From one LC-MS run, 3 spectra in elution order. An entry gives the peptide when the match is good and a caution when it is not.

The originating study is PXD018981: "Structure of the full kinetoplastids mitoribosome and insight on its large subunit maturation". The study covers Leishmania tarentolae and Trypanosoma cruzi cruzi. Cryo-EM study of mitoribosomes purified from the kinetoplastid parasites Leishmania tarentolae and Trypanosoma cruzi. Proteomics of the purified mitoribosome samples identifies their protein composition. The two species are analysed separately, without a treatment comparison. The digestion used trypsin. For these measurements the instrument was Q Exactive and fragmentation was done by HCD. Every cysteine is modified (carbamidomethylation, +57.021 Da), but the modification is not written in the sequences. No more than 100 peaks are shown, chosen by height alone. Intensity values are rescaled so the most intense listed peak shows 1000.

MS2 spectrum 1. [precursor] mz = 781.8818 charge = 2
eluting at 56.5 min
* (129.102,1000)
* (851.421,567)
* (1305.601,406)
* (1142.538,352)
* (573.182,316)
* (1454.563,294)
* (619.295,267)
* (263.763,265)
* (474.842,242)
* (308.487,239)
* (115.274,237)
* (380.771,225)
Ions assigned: 851.421 y6; 1142.538 y8 +YQ; 1305.601 y9 +Y
Candidate peptides:
1. KQYYQHVYNYR picked at isotope +1 - 0.90
Calculated monoisotopic mass: 1560.7474 Da | Cleavages seen: 3 of 10

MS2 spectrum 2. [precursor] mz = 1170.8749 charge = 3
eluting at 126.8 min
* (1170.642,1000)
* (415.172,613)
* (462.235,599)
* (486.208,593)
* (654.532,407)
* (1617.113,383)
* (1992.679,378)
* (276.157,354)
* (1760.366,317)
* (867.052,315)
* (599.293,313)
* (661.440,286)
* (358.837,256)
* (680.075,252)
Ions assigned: 276.157 y2 +EK; 462.235 y3 +W; 415.172 b3 +YNH; 486.208 b4 +A; 599.293 b5 +L
Candidate peptides:
1. YNHALNYGIGEYDYNRGNYIETQDAIWEK picked at isotope +1 - 0.60

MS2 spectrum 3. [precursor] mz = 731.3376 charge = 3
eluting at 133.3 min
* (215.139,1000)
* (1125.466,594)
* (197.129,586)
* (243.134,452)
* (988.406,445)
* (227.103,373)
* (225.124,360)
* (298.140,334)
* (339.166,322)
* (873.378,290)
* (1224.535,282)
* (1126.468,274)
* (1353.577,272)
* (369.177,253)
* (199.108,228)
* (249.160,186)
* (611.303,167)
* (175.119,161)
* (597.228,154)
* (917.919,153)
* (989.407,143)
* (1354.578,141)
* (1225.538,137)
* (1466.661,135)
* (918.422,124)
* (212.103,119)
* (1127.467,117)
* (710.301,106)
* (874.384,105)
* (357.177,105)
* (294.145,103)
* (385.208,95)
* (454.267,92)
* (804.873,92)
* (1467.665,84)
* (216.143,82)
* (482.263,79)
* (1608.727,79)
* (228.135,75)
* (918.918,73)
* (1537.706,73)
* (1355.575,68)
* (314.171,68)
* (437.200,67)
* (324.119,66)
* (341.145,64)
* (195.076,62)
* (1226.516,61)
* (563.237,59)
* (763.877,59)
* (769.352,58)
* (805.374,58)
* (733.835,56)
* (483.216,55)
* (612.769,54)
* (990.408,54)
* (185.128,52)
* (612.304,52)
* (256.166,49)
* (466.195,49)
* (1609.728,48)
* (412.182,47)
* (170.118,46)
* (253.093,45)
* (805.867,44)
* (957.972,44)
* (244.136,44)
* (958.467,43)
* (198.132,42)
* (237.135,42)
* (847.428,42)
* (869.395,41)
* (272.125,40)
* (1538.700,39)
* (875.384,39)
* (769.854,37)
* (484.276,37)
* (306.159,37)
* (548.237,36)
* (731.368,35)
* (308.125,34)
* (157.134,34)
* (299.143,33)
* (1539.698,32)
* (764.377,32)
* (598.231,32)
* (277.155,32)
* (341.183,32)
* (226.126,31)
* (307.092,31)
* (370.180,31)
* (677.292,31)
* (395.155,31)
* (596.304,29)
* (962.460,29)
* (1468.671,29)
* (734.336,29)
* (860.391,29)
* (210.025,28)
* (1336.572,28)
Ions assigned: 175.119 y1 +R; 306.159 y2 +M; 437.200 y3 +M; 597.228 y4 +C; 873.378 y6 +YL; 988.406 y7 +D; 1125.466 y8 +H; 563.237 y8(2+); 1224.535 y9 +V; 612.769 y9(2+); 1353.577 y10 +E; 677.292 y10(2+); 1466.661 y11 +L; 733.835 y11(2+); 1537.706 y12 +A; 769.352 y12(2+); 1608.727 y13 +A; 804.873 y13(2+); 869.395 y14(2+) +E; 917.919 y15(2+) +P; 243.134 b2 +EL; 357.177 b3 +N; 860.391 y14-H2O(2+); 225.124 b2-H2O; 339.166 b3-H2O; 215.139 a2; 157.134 int. AL-CO; 185.128 int. AL; 199.108 int. PE-CO; 212.103 int. NP; 227.103 int. PE; 228.135 int. LN; 237.135 int. VH; 249.160 int. YL-CO; 253.093 int. HD; 256.166 int. AAL; 272.125 int. EAA; 277.155 int. YL; 298.140 int. PEA; 314.171 int. ALE; 341.145 int. NPE; 369.177 int. PEAA; 385.208 int. EAAL; 412.182 int. NPEA; 482.263 int. PEAAL; 611.303 int. PEAALE; 216.143 a2 isotope; 226.126 b2-H2O isotope; 244.136 b2 isotope; 299.143 int. PEA isotope; 370.180 int. PEAA isotope; 598.231 y4 isotope; 612.304 int. PEAALE isotope; 734.336 y11(2+) isotope; 769.854 y12(2+) isotope; 805.374 y13(2+) isotope; 874.384 y6 isotope; 875.384 y6 2nd isotope; 918.422 y15(2+) isotope; 918.918 y15(2+) 2nd isotope; 989.407 y7 isotope; 990.408 y7 2nd isotope; 1126.468 y8 isotope; 1127.467 y8 2nd isotope; 1225.538 y9 isotope; 1354.578 y10 isotope; 1355.575 y10 2nd isotope; 1467.665 y11 isotope; 1468.671 y11 2nd isotope; 1538.700 y12 isotope; 1539.698 y12 2nd isotope; 1609.728 y13 isotope
Candidate peptides:
1. ELNPEAALEVHDYLCMMR picked at isotope +1 - 0.99
Calculated monoisotopic mass: 2189.9908 Da | Cleavages seen: 15 of 17